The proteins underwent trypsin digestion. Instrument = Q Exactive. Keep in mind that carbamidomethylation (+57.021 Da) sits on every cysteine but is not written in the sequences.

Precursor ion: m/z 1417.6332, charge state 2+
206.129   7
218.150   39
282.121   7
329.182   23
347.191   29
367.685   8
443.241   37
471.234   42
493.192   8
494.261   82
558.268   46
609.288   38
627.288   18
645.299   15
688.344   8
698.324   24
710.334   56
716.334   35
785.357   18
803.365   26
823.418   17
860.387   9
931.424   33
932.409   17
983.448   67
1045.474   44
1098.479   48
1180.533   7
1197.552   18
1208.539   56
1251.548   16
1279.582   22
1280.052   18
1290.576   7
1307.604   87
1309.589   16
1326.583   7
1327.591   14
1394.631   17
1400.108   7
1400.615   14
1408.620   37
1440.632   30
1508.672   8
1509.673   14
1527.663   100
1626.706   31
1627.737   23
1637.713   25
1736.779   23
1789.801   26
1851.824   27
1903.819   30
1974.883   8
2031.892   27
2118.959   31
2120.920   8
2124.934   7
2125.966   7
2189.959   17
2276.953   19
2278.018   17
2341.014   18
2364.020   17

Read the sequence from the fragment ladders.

Precursor m/z = 1417.6332, charge = 2+, neutral mass = 2833.252 Da.

From a start of water plus a proton (19.018), the y ions read from the C-terminal end:
y2 218.150: +199.132 = a gap consistent with A + K
y3 347.191: +129.041 = E
y4 494.261: +147.070 = F
y5 609.288: +115.027 = D
y6 710.334: +101.046 = T
y7 823.418: +113.084 = L/I
y8 983.448: +160.030 = C(+57.02)
y9 1098.479: +115.031 = D
y10 1197.552: +99.073 = V
y11 1326.583: +129.031 = E
y12 1440.632: +114.049 = N
y13 1527.663: +87.031 = S
y15 1789.801: +262.138 = a gap consistent with V + Y
y17 1974.883: +185.082 = a gap consistent with A + N, or G + Q
y18 2031.892: +57.009 = G
y20 2189.959: +158.067 = a gap consistent with A + S, or G + T
y22 2364.020: +174.061 = perhaps S + S
From the final y ion to the whole peptide (MH+): 470.24 = a gap of unknown composition

b series, read from the N-terminus, starting from a proton (1.007):
b? 471.234: +470.227 = a gap of unknown composition
b? 558.268: +87.034 = S
b? 645.299: +87.031 = S
b? 716.334: +71.035 = A
b? 803.365: +87.031 = S
b? 860.387: +57.022 = G
b? 931.424: +71.037 = A
b? 1045.474: +114.050 = N
b? 1208.539: +163.065 = Y
b? 1307.604: +99.065 = V
b? 1394.631: +87.027 = S
b? 1508.672: +114.041 = N
b? 1637.713: +129.041 = E
b? 1736.779: +99.066 = V
b? 1851.824: +115.045 = D
b? 2124.934: +273.110 = a gap consistent with C(+57.02) + L/I, or S + W
b? 2341.014: +216.080 = a gap consistent with D + T, or E + S

Result: [470.227]SSASGANYVSNEVDCLTDFE[199.132], incomplete where a mass is shown. L is written for L/I.

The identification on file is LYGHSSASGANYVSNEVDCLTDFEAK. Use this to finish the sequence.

- LYGH: calculated 470.228, observed 470.227
- AK: calculated 199.132, observed 199.132
Calculated mass 2833.250 Da; observed 2833.252 Da.

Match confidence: 0.99
Matched peaks:
1527.66  y13
1307.60  b13
494.26  y4
983.45  y8
1208.54  b12
710.33  y6
1098.48  y9
558.27  b5
1045.47  b11
471.23  b4
218.15  y2
609.29  y5
443.24  a4
1408.62  p-H2O++
716.33  b7
931.42  b10
1626.71  y14
1903.82  y16
1440.63  y12
347.19  y3
2031.89  y18
1851.82  b18
803.37  b8
1789.80  y15
1637.71  b16
698.32  b7-H2O
1736.78  b17
329.18  y3-H2O
1197.55  y10
2341.01  b22
627.29  b6-H2O
785.36  b8-H2O
823.42  y7
1394.63  b14
2364.02  y22
2189.96  y20
645.30  b6
1509.67  y13-H2O
860.39  b9
1974.88  y17
1508.67  b15
688.34  a7
493.19  int TDFE
2124.93  b20
1326.58  y11
1290.58  b13-NH3
282.12  int GHS
1180.53  y10-NH3